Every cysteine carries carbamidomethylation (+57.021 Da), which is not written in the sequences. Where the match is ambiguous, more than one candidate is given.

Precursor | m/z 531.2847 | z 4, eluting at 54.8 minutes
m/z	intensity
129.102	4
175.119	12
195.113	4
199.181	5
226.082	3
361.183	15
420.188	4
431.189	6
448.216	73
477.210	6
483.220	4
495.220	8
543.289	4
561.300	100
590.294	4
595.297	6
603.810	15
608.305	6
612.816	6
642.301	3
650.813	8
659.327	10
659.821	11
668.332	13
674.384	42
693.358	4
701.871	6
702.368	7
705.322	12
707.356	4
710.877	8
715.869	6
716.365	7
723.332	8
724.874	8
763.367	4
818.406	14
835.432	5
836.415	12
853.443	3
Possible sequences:
1. EDIHIDLKENQIIISGER, likely, 70%
2. EDIHIDLKENQLIISGER, unlikely, 30%
The I/L forms fit the peaks equally well.
Neutral mass: 2121.110 Da
Annotation, assuming the first:
175.119 → y1
361.183 → y3
448.216 → y4
561.300 → y5
674.384 → y6
495.220 → b4
608.305 → b5
723.332 → b6
836.415 → b7
668.332 → b11^2
724.874 → b12^2
431.189 → y4-NH3
543.289 → y5-H2O
477.210 → b4-H2O
590.294 → b5-H2O
705.322 → b6-H2O
818.406 → b7-H2O
595.297 → b10-H2O^2
659.327 → b11-H2O^2
659.821 → b11-NH3^2
715.869 → b12-H2O^2
716.365 → b12-NH3^2

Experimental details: The study covers Sulfurospirillum multivorans and Sulfurospirillum cavolei NBRC 109482. Protease for the digest: trypsin. Data were collected with HCD fragmentation on Orbitrap Fusion.